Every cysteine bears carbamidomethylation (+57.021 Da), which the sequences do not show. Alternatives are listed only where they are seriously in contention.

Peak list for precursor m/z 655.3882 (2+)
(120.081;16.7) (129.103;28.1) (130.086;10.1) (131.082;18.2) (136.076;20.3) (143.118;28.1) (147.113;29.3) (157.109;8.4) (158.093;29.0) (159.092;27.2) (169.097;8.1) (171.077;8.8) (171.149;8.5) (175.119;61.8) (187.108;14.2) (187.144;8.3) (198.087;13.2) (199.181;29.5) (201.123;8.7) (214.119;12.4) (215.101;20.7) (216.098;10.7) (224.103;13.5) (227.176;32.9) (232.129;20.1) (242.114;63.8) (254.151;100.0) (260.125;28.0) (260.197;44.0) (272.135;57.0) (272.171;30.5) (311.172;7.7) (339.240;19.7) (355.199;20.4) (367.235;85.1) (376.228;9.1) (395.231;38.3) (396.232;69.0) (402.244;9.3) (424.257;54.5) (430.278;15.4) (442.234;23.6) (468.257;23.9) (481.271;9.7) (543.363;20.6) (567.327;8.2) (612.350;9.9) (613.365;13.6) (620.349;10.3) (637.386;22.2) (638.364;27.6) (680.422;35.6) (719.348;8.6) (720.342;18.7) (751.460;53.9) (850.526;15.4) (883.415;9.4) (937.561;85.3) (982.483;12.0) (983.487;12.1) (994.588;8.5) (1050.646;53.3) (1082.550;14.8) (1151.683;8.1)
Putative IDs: none found
Precursor neutral mass: 1308.762 Da

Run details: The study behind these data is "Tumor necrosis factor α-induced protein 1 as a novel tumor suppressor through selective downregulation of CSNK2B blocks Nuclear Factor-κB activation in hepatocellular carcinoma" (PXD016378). The analysed material came from Homo sapiens. Recorded for this sample: strain: MHCC97H; material: cells; genotype: overexpression of Myc-tagged TNFAIP1; treatment: anti-Myc co-immunoprecipitation; extract: anti-Myc pull-down, in-gel tryptic digest. Proteolysis was carried out with trypsin. Fragmentation by HCD; spectra measured on Q Exactive HF-X.